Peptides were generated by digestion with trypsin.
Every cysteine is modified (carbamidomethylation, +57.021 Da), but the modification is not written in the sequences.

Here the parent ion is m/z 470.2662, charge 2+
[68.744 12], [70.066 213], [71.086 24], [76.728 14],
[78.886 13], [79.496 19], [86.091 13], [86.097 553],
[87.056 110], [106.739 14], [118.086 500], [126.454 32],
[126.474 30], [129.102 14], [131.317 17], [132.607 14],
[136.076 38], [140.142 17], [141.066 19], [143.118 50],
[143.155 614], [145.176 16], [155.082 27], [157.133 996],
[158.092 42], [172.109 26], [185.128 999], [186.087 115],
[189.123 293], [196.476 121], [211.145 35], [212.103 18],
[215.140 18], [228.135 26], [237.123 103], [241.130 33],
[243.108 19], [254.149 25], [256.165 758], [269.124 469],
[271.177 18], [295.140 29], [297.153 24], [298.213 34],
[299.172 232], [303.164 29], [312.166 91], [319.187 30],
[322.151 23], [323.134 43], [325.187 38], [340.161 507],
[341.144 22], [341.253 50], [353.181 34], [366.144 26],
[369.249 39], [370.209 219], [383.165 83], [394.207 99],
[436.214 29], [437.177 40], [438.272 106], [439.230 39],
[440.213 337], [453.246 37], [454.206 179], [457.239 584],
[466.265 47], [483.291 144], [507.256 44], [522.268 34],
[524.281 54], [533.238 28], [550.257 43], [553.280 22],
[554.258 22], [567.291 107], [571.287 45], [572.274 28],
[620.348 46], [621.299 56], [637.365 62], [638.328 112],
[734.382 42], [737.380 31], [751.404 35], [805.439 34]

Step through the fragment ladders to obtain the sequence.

In neutral form, the 2+ precursor at m/z 470.2662 has a mass of 938.518 Da.

y ions read from the C-terminal end; the starting point is water plus a proton (19.018):
y1 118.086: +99.068 = V
y2 189.123: +71.037 = A
y3 303.164: +114.041 = N
y5 457.239: +154.075 = possibly G + P
y6 571.287: +114.048 = N
Going from the last y ion to the whole peptide (MH+): 368.24 = a stretch that the mass alone does not identify

The b series goes from the N-terminus, and its starting value is a proton (1.007):
b2 185.128: +184.121 = possibly A + L/I
b3 256.165: +71.037 = A
b4 369.249: +113.084 = L/I
b5 483.291: +114.042 = N
b7 637.365: +154.074 = possibly G + P
b8 751.404: +114.039 = N
Step from the last b ion to MH+ less water: 170.11 = possibly A + V, or G + L/I

Partial sequence: <184.121>ALN<154.074>NAV. L = Leu or Ile.

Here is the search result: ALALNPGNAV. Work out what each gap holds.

AL weighs 184.121, for the gap of 184.121.
PG weighs 154.074, for the gap of 154.074.
Peptide mass: 938.519 Da (calculated).

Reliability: 0.99
Assignments: 118.086 -> y1, 189.123 -> y2, 303.164 -> y3, 457.239 -> y5, 571.287 -> y6, 185.128 -> b2, 256.165 -> b3, 369.249 -> b4, 483.291 -> b5, 637.365 -> b7, 751.404 -> b8, 440.213 -> y5-NH3, 554.258 -> y6-NH3, 466.265 -> b5-NH3, 734.382 -> b8-NH3, 157.133 -> a2, 341.253 -> a4, 155.082 -> internal PG, 158.092 -> internal NA-CO, 186.087 -> internal NA, 212.103 -> internal NP, 228.135 -> internal LN, 243.108 -> internal GNA, 269.124 -> internal NPG, 298.213 -> internal LAL, 299.172 -> internal ALN, 325.187 -> internal LNP, 340.161 -> internal PGNA, 383.165 -> internal NPGN, 70.066 -> imm P, 86.097 -> imm L/I, 87.056 -> imm N